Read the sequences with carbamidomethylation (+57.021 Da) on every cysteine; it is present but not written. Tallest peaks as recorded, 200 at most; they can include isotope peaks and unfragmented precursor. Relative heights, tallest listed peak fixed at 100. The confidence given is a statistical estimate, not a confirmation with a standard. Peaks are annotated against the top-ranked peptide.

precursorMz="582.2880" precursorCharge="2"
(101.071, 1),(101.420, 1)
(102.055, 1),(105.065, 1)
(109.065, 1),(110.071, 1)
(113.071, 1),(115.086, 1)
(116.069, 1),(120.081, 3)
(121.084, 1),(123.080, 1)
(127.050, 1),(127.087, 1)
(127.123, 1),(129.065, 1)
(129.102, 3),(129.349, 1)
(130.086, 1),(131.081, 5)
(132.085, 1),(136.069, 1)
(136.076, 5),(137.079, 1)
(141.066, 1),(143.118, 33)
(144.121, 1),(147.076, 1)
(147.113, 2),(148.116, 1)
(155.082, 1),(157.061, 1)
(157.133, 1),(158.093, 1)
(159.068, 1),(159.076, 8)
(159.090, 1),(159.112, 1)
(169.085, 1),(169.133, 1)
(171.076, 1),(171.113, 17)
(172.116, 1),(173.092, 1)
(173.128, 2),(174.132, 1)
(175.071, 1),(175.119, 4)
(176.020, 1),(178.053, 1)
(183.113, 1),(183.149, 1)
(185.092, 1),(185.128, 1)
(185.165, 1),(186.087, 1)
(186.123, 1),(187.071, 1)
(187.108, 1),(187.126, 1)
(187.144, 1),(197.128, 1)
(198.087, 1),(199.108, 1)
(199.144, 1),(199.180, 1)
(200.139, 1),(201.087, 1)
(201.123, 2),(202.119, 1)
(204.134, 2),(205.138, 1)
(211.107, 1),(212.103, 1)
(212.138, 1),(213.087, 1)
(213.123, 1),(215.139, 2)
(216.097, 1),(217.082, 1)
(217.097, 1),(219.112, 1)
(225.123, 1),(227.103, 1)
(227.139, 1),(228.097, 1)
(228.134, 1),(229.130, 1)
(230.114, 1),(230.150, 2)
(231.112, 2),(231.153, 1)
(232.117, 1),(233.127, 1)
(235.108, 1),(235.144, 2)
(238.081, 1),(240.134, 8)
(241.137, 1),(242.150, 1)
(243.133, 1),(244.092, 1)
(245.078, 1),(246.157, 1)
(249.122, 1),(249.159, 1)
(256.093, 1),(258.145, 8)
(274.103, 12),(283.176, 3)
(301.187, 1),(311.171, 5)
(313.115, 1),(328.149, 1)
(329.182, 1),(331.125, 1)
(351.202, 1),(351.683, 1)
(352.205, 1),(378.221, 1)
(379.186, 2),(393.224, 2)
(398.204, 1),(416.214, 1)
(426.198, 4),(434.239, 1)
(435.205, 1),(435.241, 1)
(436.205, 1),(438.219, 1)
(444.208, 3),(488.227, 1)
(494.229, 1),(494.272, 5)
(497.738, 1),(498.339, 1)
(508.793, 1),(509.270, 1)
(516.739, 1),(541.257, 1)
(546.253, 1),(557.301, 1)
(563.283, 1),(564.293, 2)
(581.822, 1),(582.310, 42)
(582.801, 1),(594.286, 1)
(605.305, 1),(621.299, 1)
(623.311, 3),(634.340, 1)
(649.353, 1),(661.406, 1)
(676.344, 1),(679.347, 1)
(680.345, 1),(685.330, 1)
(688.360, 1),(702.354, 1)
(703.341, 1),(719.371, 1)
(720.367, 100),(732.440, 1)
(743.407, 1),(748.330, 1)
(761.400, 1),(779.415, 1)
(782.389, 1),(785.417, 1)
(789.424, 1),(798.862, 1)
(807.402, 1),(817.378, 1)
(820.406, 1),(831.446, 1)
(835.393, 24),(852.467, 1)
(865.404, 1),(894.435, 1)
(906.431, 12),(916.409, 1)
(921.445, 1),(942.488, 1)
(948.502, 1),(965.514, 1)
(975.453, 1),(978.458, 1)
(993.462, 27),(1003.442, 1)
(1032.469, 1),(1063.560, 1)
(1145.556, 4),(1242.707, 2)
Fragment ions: y1 +R at 175.12; y2 +A at 246.16; y3 +F at 393.22; y4 +T at 494.27; y5 +E at 623.31; y6 +P at 720.37; y7 +D at 835.39; y8 +A at 906.43; y9 +S at 993.46; b2 +GL at 171.11; b3 +S at 258.15; b4 +A at 329.18; b5 +D at 444.21; b6 +P at 541.26; y1-NH3 at 158.09; y2-NH3 at 229.13; y5-H2O at 605.31; y6-H2O at 702.35; y6-NH3 at 703.34; y6-H2O++ at 351.68; y7-H2O at 817.38; y9-H2O at 975.45; y9-H2O++ at 488.23; b3-H2O at 240.13; b4-H2O at 311.17; b5-H2O at 426.20; a2 at 143.12; a3 at 230.15; a4 at 301.19; a5 at 416.21; int SA-CO at 131.08; int SA-H2O at 141.07; int SA at 159.08; int LS-CO at 173.13; int LS-H2O at 183.11; int DP-CO at 185.09; int AD at 187.07; int PE-CO at 199.11; int LS at 201.12; int DP at 213.09; int FA at 219.11; int PE at 227.10; int TF-H2O at 231.11; int TF at 249.12; int SAD-H2O at 256.09; int SAD at 274.10; int PET at 328.15; int PETFA at 546.25; imm E at 102.06; imm F at 120.08; imm F iso1 at 121.08; int SA-CO iso1 at 132.09; a2 iso1 at 144.12; b2 iso1 at 172.12; int LS-CO iso1 at 174.13; a3 iso1 at 231.15; b3-H2O iso1 at 241.14
Plausible peptides:
#1 GLSADPETFAR [very high]
Elemental formula: C50H78N14O18
Theoretical neutral mass: 1162.5619 Da
Intensity explained: 71%
Bonds covered: 9 of 10
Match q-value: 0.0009
Order taken from the database: G1-L2

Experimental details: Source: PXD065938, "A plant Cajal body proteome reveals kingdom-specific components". Sampled organism(s): Nicotiana benthamiana. enzyme=trypsin. The peak lists were processed by MaxQuant, which moves fragments of known charge to their 1+ m/z.